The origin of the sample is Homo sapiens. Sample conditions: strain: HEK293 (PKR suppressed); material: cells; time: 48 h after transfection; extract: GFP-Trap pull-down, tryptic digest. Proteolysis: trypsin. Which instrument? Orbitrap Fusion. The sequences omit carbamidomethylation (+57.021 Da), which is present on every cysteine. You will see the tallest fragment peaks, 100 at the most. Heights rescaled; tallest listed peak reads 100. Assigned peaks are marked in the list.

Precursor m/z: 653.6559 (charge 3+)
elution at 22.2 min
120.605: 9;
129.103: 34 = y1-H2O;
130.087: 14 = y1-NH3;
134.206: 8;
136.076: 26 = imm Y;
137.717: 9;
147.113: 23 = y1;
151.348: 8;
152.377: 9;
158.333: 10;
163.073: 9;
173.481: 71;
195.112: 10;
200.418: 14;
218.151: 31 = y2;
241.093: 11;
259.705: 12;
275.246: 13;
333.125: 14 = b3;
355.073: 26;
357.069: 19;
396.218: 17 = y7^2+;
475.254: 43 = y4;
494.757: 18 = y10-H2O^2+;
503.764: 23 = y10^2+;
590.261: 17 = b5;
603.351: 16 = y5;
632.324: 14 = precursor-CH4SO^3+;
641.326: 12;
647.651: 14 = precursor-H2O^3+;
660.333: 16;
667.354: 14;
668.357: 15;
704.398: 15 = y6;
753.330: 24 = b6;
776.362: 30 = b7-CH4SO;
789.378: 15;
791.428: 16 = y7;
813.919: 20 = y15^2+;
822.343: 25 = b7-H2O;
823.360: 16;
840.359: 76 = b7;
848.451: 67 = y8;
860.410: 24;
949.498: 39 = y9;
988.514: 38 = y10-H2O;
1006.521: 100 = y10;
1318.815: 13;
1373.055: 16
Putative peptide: M[Oxidation]GQKEYSIGTGSTKQEAK
Match confidence: 0.99
Close rivals: none found
PTMs: oxidation on M1; Calculated monoisotopic mass: 1957.9415 Da; Matched intensity: 66%; Backbone bonds with an ion: 13 of 17; From protein: Interferon-induced, double-stranded RNA-activated protein kinase (EIF2AK2, P19525); Protein's organism: Homo sapiens; Measured neutral mass: 1957.946 Da; Residues the ladder does not order: M1-Q3, K4-E5, Q15-E16